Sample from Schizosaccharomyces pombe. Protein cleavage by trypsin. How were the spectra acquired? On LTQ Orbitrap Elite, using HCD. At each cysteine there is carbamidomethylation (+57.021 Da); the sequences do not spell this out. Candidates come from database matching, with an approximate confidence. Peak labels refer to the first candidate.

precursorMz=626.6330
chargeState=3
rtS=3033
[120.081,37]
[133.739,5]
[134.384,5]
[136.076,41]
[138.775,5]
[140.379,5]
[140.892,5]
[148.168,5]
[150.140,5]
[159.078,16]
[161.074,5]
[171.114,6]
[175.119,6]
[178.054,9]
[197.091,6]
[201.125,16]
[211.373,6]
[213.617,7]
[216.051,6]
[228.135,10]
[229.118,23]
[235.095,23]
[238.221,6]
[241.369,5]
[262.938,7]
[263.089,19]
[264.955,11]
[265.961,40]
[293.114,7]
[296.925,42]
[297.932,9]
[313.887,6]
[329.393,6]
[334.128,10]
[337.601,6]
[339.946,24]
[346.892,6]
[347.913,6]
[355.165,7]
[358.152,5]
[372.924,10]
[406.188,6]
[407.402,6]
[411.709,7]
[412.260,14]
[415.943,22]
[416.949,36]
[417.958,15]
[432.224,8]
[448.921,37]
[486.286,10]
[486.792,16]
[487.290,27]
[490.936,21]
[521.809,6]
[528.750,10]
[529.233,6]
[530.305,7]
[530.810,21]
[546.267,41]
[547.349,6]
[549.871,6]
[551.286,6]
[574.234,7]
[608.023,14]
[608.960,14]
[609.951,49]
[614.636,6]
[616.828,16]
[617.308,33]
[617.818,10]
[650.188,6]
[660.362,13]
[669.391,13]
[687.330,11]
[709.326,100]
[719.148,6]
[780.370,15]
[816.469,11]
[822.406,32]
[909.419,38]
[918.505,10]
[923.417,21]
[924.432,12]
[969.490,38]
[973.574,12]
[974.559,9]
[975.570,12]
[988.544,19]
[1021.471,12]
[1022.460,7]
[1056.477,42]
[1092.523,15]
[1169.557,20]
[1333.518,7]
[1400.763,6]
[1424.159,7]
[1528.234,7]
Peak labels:
120.081,imm. F
136.076,imm. Y
175.119,y1
355.165,y5(2+)
411.709,y6(2+)
432.224,y3
528.750,b8(2+)
529.233,y4-NH3
546.267,y4
617.308,b5
709.326,y5
780.370,b6
822.406,y6
909.419,b7
969.490,y7
1056.477,b8
1169.557,b9
Rank 1: KNLTCYEFLYNQER, firm
Elemental formula: C83H124N22O26S
Monoisotopic mass: 1876.8778 Da
Precursor error: -0.3 ppm
Cleavages seen: 8 of 13
Protein match: Pre-mRNA-splicing factor cdc5 (cdc5, P39964)
Location: 709-722
Protein's organism: Schizosaccharomyces pombe
Neutral mass: 1876.877 Da
Residues the ladder does not order: K1-C5, Q12-E13